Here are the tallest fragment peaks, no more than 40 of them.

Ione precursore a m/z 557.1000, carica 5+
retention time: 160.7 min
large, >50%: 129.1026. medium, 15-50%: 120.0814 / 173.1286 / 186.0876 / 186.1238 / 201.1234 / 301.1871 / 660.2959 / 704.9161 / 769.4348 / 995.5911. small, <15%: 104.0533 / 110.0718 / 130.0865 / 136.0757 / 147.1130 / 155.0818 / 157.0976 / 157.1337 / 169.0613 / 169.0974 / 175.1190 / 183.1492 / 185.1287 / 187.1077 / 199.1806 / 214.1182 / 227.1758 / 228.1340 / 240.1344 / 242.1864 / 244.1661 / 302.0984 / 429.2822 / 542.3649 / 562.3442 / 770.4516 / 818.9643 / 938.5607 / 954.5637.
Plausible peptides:
1. MKGEVDVSLAN[Deamidated]VEGDLKGPALDIKGPK, probability 85%
Mods: deamidation on N11 | Formula: C121H205N31O41S | Precursor neutral mass: 2780.464 Da | Order taken from the database: M1-D6, V7-N11, G14-L16, P19-D22
Annotation: 129.1026 (y1-H2O), 995.5911 (y10), 301.1871 (y3), 769.4348 (y15^2), 704.9161 (y14^2), 660.2959 (b6), 938.5607 (y9), 542.3649 (y5), 429.2822 (y4), 147.1130 (y1), 302.0984 (internal-EGD), 818.9643 (y16^2), 130.0865 (y1-NH3), 104.0533 (imm. M), 562.3442 (y11^2), 244.1661 (y2)

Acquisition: Taxonomy: Homo sapiens. Recorded for this sample: material: peripheral blood mononuclear cells; treatment: untreated control; extract: cytoplasmic proteins; method: LC-MS/MS, Q Exactive. Cleavage enzyme: trypsin. Fragmentation method: HCD.